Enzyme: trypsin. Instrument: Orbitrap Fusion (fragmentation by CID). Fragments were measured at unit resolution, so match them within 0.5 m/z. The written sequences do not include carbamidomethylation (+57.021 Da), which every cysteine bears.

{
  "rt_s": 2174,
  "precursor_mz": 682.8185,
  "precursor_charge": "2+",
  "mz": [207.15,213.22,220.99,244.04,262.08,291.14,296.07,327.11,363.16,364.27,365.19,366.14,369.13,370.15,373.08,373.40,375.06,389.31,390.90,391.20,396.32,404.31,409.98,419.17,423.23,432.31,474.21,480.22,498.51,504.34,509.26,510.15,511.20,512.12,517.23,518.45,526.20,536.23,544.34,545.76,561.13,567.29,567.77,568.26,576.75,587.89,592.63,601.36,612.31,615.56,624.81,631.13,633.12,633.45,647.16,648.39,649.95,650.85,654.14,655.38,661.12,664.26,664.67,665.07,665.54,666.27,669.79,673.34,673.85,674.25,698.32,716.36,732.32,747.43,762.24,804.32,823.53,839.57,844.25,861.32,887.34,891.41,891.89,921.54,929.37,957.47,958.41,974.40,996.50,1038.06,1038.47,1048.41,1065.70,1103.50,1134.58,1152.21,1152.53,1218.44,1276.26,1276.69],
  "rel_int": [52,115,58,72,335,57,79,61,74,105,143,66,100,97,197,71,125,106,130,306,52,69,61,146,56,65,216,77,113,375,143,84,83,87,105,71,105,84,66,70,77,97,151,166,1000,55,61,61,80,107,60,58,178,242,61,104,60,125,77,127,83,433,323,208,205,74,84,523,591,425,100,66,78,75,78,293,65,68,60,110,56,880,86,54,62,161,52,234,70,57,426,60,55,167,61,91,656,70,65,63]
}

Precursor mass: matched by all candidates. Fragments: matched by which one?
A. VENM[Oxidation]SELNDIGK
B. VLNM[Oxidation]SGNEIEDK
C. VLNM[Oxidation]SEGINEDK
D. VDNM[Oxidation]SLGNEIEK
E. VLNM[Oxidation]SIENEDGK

Final answer: B, VLNM[Oxidation]SGNEIEDK.

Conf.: very strong, 99%
Peak assignments: 213.22 is b2, 244.04 is y2-H2O, 262.08 is y2, 327.11 is b3, 373.08 is y3-H2O, 391.20 is y3, 474.21 is b4, 504.34 is y4, 544.34 is b5-NH3, 561.13 is b5, 576.75 is y10++, 601.36 is b6-NH3, 633.12 is y5, 673.85 is prec-H2O++, 732.32 is b7, 747.43 is y6, 804.32 is y7, 844.25 is b8-NH3, 861.32 is b8, 891.41 is y8, 957.47 is b9-NH3, 958.41 is b9-NH3 M+1, 974.40 is b9, 1038.47 is y9, 1103.50 is b10, 1134.58 is y10-H2O, 1152.53 is y10, 1218.44 is b11